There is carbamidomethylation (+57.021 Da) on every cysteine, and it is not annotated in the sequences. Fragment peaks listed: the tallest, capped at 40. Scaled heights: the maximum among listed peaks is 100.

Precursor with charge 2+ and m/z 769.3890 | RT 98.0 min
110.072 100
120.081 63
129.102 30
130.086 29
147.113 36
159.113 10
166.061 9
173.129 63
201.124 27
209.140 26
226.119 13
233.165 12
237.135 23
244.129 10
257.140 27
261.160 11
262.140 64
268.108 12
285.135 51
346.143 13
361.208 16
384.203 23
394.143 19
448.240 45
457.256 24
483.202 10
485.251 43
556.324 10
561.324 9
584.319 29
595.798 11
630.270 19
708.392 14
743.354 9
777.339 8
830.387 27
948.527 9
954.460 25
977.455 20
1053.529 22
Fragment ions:
  110.072 Imm-H
  120.081 Imm-F
  129.102 y(1)-H2O
  130.086 y(1)-NH3
  147.113 y(1)
  173.129 a(2)
  201.124 b(2)
  209.140 int HV-CO
  233.165 int IF-CO
  237.135 int HV
  244.129 y(2)-H2O
  257.140 int FH-CO
  261.160 int IF
  262.140 y(2)
  285.135 int FH
  346.143 int VMD
  361.208 y(3)
  384.203 int FHV
  394.143 int MDF
  448.240 y(4)
  457.256 a(4)
  483.202 int HVMD
  485.251 b(4)
  556.324 a(5)
  561.324 y(5)
  584.319 b(5)
  595.798 y(10)^2+
  708.392 y(6)
  830.387 b(7)
  954.460 y(8)
  977.455 b(8)
  1053.529 y(9)
ID: SIFHVMDFISVDK
Chance of being right: 99%
Mods: none
Formula: C71H108N16O20S
Calculated monoisotopic mass: 1536.7647 Da
Cleavages seen: 10 of 12
Source protein: Scaffold protein Nfu/NifU N-terminal domain-containing protein (SAV1430, A0A0H3JRL4)
Location: 53-65

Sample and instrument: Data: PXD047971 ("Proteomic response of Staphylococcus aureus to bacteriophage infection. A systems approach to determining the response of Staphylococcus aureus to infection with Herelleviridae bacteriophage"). Sample: Staphylococcus aureus. Sample conditions: strain: SA191REV (sequence type 239); material: cells; medium: LB. Peptides were generated by digestion with trypsin. Spectra were acquired on Q Exactive HF.